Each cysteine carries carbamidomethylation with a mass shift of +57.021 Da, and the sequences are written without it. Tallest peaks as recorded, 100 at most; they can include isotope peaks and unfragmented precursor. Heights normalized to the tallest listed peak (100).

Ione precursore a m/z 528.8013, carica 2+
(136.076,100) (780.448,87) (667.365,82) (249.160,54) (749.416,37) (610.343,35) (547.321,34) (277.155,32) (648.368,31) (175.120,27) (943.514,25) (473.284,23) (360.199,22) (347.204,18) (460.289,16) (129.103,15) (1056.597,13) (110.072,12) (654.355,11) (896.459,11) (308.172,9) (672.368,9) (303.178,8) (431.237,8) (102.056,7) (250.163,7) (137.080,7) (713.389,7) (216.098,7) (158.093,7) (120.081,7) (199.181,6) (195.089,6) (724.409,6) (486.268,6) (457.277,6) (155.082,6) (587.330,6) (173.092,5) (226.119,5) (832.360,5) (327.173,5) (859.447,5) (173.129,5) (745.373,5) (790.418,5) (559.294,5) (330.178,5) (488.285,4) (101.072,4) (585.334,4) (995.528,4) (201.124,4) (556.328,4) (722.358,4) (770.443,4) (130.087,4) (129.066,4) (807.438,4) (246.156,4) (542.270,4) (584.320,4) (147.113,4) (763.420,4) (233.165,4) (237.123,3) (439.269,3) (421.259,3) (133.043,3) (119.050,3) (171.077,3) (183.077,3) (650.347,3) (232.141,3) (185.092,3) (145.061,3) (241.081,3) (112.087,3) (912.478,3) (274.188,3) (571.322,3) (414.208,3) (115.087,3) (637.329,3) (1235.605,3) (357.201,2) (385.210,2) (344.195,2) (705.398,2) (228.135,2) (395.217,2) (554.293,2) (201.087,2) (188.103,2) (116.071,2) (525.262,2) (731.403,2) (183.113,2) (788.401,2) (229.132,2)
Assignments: 175.120 y1, 303.178 y2, 360.199 y3, 473.284 y4, 610.343 y5, 667.365 y6, 780.448 y7, 943.514 y8, 277.155 b2, 584.320 b5, 158.093 y1-NH3, 763.420 y7-NH3, 249.160 a2, 556.328 a5, 1056.597 precursor, 195.089 GH internal, 308.172 LGH internal, 421.259 LGHI internal, 101.072 imm. Q, 110.072 imm. H, 112.087 imm. R-NH3, 136.076 imm. Y, 137.080 imm. Y 13C, 250.163 a2 13C
Peptide call: LYLGHIGQR (0.99)
Mods: none
Chemical formula: C48H77N15O12
Monoisotopic mass: 1055.5876 Da
Share of listed intensity explained: 57%
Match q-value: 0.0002
Protein: Alanine aminotransferase, putative (TB927.1.3950, Q4GYI2)
Species: Trypanosoma brucei
Precursor neutral mass: 1055.588 Da
Order not shown by the fragments: none

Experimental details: Sample origin: Trypanosoma brucei. Experimental condition: material: cells; time: bloodstream form. Digestion enzyme: trypsin. Mass spectrometer: Q Exactive. Fragment peaks have been charge-reduced to 1+ wherever their charge could be determined.